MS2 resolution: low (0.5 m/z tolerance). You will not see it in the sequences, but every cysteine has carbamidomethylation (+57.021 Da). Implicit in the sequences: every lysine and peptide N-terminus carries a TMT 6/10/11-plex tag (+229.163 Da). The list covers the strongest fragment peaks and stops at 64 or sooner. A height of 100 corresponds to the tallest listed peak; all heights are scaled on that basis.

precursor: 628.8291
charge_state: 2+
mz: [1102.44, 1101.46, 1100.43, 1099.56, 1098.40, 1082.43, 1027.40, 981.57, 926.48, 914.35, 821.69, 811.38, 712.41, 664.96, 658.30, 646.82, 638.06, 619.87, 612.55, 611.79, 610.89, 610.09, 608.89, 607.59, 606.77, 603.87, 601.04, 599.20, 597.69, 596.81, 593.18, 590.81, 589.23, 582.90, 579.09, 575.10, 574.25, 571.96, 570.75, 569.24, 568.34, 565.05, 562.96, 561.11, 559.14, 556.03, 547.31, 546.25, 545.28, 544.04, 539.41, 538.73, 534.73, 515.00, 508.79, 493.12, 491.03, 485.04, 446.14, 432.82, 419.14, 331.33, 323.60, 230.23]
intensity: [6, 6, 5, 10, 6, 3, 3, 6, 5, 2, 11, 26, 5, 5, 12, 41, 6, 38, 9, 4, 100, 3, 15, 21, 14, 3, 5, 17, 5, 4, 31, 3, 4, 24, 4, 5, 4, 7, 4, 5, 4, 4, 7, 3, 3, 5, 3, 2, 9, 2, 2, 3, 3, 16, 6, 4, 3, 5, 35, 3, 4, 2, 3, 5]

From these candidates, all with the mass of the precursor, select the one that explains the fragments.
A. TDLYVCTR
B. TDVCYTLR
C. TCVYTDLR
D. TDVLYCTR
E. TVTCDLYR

TDVLYCTR, labeled D. Matched b and y ion counts: 8 for A, 7 for B, 5 for C, 11 for D and 3 for E.

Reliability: near certain, 99%
Assigned peaks:
599.20: y4
712.41: y5
811.38: y6
926.48: y7
331.33: b1
446.14: b2
545.28: b3
658.30: b4
821.69: b5
981.57: b6
1082.43: b7
419.14: y3-NH3
619.87: precursor-H2O++
546.25: b3 13C